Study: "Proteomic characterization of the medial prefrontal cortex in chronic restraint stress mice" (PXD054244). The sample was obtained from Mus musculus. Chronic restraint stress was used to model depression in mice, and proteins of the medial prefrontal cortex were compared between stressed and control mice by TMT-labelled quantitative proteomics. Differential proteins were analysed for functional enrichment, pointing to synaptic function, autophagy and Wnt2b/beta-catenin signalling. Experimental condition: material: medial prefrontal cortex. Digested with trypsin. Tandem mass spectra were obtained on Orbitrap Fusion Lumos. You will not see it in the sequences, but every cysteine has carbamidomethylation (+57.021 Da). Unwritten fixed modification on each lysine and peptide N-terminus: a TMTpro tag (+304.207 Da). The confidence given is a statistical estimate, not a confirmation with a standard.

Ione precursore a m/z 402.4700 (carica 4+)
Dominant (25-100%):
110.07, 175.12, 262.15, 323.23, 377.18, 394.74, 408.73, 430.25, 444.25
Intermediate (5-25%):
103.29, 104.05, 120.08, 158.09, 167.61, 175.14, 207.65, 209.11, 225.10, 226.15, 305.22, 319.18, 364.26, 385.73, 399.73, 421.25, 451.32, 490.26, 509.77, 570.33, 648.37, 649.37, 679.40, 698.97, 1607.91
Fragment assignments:
y1 175.12
y2 262.15
y3 377.18
y4 490.26
b4 679.40
b5++ 408.73
b6++ 444.25
b7++ 509.77
y1-NH3 158.09
b5-H2O++ 399.73
a1 364.26
int. HA 209.11
int. SH 225.10
M immonium 104.05
H immonium 110.07
intact tag 305.22
Best match: SSLSHAMVIDSR (99%)
Elemental formula: C61[13C]7H116N18[15N]2O22S | Monoisotopic mass: 1605.8469 Da | Matched intensity: 63% | Source protein: Sorting and assembly machinery component 50 homolog (Samm50, Q8BGH2) | Protein's organism: Mus musculus | Precursor neutral mass: 1605.851 Da | Residues the ladder does not order: S1-S4